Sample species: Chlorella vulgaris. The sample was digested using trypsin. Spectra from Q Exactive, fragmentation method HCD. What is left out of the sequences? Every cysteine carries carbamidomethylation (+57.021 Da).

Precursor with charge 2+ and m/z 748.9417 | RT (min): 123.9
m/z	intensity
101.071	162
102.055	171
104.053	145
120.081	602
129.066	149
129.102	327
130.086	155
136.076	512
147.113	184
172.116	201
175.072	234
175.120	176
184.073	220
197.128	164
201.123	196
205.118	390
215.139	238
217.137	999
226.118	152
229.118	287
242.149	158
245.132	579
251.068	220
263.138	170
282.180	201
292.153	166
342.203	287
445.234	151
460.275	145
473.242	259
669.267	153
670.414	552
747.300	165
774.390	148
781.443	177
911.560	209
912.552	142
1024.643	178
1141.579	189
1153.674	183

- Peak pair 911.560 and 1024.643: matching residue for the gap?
  For a gap of 113.083, the match is leucine or isoleucine (L/I), with residue mass 113.084.

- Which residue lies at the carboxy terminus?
  Lysine, K.

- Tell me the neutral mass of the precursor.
  Multiplying (m/z − 1.00728) by 2 gives a neutral mass of 1495.869 Da.

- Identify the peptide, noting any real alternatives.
  MIVELIQPIAIEK
Probability: 99%

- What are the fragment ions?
  - y1, 147.113
- y4, 460.275
- y6, 670.414
- y8, 911.560
- y9, 1024.643
- y10, 1153.674
- b2, 245.132
- b4, 473.242
- y1-H2O, 129.102
- y1-NH3, 130.086
- y7-NH3, 781.443
- a2, 217.137
- internal PIA, 282.180
- internal IVE, 342.203
- imm Q, 101.071
- imm E, 102.055
- imm M, 104.053

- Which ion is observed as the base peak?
  m/z 217.137 is assigned as a2, that is, the first 2 residues (MI), charge 1+, minus CO.